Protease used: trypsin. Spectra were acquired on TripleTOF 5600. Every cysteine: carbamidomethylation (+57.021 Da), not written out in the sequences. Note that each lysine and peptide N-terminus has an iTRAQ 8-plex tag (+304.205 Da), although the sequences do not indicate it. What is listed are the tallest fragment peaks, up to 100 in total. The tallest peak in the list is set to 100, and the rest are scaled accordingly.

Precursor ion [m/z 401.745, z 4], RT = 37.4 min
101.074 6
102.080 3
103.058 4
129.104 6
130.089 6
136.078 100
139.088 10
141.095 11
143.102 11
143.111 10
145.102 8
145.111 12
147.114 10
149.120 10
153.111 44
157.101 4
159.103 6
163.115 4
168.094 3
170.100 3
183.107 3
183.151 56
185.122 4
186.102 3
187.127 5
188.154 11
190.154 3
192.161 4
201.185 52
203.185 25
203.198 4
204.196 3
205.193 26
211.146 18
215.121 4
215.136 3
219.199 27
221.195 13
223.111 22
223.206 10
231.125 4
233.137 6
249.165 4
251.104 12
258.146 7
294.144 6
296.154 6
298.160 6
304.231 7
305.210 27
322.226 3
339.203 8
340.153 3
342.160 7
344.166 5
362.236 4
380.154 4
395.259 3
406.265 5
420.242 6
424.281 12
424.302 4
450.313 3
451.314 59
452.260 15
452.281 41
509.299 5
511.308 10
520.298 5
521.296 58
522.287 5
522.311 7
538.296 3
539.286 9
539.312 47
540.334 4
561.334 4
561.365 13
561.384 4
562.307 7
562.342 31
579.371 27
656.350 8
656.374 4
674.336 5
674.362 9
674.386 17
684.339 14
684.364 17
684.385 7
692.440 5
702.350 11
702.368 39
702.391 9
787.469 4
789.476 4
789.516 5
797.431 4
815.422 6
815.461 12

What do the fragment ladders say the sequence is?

Since the precursor at m/z 401.745 has charge 4+, its neutral mass is 1602.951 Da.

y series from the C-terminal end, starting value H2O + H+ (19.018):
y1 451.314: +432.296 = K(+304.21)
y2 579.371: +128.057 = Q
y4 789.516: +210.145 = tentatively L/I + P, order unknown
Last y ion to MH+: 814.44 = a gap (residues unknown)

The b series goes from the N-terminus, and its starting value is a proton (1.007):
b1 452.281: +451.274 = F with the terminal +304.21
b2 539.312: +87.031 = S
b3 702.368: +163.056 = Y
b4 815.461: +113.093 = L/I

Combined: FSYL[gap 210.145]QK. These steps give only the mass of each gap. L stands for leucine or isoleucine, which have the same mass.

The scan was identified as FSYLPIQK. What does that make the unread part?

210.145: PI, 210.137 by calculation
Peptide mass: 1602.959 Da (calculated).

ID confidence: confident
What each peak is:
mz,ion
136.08,imm Y
305.21,cleaved tag
339.20,int. PIQ
395.26,y4 2+
424.28,a1
451.31,y1
452.28,b1
511.31,a2
521.30,b2-H2O
539.31,b2
561.37,y2-H2O
562.34,y2-NH3
579.37,y2
674.39,a3
684.36,b3-H2O
702.37,b3
787.47,a4
789.52,y4
815.46,b4